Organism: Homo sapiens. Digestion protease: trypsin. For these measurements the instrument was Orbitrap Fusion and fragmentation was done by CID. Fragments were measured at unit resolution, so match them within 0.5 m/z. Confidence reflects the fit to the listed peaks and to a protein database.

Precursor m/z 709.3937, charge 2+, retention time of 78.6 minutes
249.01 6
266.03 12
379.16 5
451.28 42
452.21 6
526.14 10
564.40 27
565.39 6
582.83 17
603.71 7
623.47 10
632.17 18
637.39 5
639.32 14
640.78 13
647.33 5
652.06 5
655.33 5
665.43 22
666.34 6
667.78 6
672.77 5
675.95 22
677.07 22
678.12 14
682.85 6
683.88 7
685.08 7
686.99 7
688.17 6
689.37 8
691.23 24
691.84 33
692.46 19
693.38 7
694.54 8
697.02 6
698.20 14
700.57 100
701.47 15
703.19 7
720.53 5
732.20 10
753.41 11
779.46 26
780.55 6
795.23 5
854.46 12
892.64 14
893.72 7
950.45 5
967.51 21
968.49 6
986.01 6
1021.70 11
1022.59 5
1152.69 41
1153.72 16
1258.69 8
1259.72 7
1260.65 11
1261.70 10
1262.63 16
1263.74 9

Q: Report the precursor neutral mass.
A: A neutral mass of 1416.773 Da follows from (m/z − 1.00728) × 2.

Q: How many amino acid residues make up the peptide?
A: It contains 9 residues.

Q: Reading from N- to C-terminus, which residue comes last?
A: K, lysine.

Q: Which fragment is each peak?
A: y1 = 451.28 | y2 = 564.40 | y3 = 665.43 | y4 = 779.46 | y5 = 892.64 | y6 = 1021.70 | y7 = 1152.69 | y8++ = 640.78 | b2 = 266.03 | b4 = 526.14 | b5 = 639.32 | b6 = 753.41 | b7 = 854.46 | b8 = 967.51 | y8-H2O = 1262.63 | b2-NH3 = 249.01 | b3-H2O = 379.16 | b8-NH3 = 950.45 | parent-H2O++ = 700.57 | y1 M+1 = 452.21 | y2 M+1 = 565.39 | y3 M+1 = 666.34 | y4 M+1 = 780.55 | y5 M+1 = 893.72 | b8 M+1 = 968.49 | y6 M+1 = 1022.59 | y7 M+1 = 1153.72

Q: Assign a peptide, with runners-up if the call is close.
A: HQMELNTLK(tmtpro), almost certain

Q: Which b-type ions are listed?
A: b2, b4, b5, b6, b7 and b8.

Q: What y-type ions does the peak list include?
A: y1, y2, y3, y4, y5, y6, y7 and y8.

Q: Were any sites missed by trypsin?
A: Count: 0.